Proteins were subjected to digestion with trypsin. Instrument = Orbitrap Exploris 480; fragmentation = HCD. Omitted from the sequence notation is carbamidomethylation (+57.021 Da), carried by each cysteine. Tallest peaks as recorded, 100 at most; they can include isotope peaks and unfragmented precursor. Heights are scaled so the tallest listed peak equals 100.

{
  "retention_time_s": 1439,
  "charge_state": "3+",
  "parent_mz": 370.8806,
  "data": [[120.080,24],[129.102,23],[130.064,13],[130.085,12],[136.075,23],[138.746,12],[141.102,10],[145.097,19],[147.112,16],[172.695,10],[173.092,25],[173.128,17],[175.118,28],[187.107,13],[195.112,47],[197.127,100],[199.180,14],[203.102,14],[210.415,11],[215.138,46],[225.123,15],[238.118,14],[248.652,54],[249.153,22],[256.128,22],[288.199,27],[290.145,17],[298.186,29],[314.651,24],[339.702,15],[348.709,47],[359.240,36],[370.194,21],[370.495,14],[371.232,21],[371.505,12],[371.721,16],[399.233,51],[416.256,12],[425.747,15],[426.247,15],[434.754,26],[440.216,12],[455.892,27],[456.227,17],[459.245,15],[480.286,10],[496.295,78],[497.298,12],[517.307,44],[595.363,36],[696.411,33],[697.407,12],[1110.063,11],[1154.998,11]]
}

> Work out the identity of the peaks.
  175.118 y1
  288.199 y2
  359.240 y3
  496.295 y4
  248.652 y4^2
  595.363 y5
  298.186 y5^2
  696.411 y6
  348.709 y6^2
  399.233 y7^2
  434.754 y8^2
  339.702 y6-H2O^2
  425.747 y8-H2O^2
  225.123 b2-H2O
  215.138 a2
  145.097 int(AT-CO)
  173.092 int(AT)
  203.102 int(TT)
  249.153 y4^2 isotope
  426.247 y8-H2O^2 isotope
  497.298 y4 isotope

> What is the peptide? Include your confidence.
ELATTVHALR (0.99)

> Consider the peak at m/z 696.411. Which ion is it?
m/z 696.411 represents y6, namely the last 6 residues (TVHALR), charge 1+.

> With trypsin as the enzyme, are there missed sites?
There are none.

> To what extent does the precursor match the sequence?
With a calculated m/z of 370.8804, the error comes to +0.6 ppm.

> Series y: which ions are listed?
y1, y2, y3, y4, y5, y6, y7 and y8.